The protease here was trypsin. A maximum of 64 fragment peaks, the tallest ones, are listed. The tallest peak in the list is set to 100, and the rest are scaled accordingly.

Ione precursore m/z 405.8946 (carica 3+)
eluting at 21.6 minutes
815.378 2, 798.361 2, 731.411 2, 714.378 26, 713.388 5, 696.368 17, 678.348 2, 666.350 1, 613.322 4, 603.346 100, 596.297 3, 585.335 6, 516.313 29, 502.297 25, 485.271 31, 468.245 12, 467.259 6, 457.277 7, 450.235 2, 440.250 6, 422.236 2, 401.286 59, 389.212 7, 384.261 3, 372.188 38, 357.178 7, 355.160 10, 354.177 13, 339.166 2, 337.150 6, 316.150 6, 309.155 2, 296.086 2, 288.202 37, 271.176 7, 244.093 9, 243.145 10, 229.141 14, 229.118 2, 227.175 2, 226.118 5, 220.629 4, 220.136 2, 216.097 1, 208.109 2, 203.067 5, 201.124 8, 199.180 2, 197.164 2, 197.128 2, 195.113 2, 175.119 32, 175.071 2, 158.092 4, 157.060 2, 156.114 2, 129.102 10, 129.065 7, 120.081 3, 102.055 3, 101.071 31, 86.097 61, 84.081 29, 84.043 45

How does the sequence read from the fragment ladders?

The precursor at m/z 405.8946 with charge 3+ has a neutral mass of 1214.662 Da.

y series | from C-terminus | start H2O + H+ (19.018):
y1 175.119: +156.101 = R
y2 288.202: +113.083 = L/I
y3 401.286: +113.084 = L/I
y4 516.313: +115.027 = D
y5 603.346: +87.033 = S
y6 731.411: +128.065 = Q
How far from the last y ion to MH+? 484.26 = a gap of unknown composition

We read the b series from the N-terminus, starting from a proton (1.007):
b2 243.145: +242.138 = a gap that could be E + L/I, or K + N
b3 372.188: +129.043 = E
b4 485.271: +113.083 = L/I

That gives [242.138 Da]ELQSDLLR; these steps do not settle the rest. L = Leu or Ile.

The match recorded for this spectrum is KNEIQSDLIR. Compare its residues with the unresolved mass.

242.138 Da is KN, whose residues add up to 242.138.
Total: 1214.662 Da calculated, 1214.662 Da from the precursor.

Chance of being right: 0.99
Peaks accounted for: 603.346: y5 | 86.097: Imm-L/I | 401.286: y3 | 84.043: Imm-E-H2O | 372.188: b3 | 288.202: y2 | 175.119: y1 | 101.071: Imm-Q | 485.271: b4 | 516.313: y4 | 84.081: Imm-K-NH3 | 714.378: y6-NH3 | 354.177: b3-H2O | 468.245: b4-NH3 | 355.160: b3-NH3 | 243.145: b2 | 244.093: NE internal | 201.124: DL-CO internal | 357.178: NEI internal | 271.176: y2-NH3 | 457.277: a4 | 316.150: SDL internal | 585.335: y5-H2O | 467.259: b4-H2O | 226.118: b2-NH3 | 203.067: SD internal | 713.388: y6-H2O | 158.092: y1-NH3 | 102.055: Imm-E | 384.261: y3-NH3 | 596.297: b5-NH3 | 731.411: y6 | 798.361: b7-NH3 | 229.118: DL internal | 339.166: NEI-H2O internal | 199.180: LI-CO internal | 227.175: LI internal | 175.071: SD-CO internal | 216.097: QS internal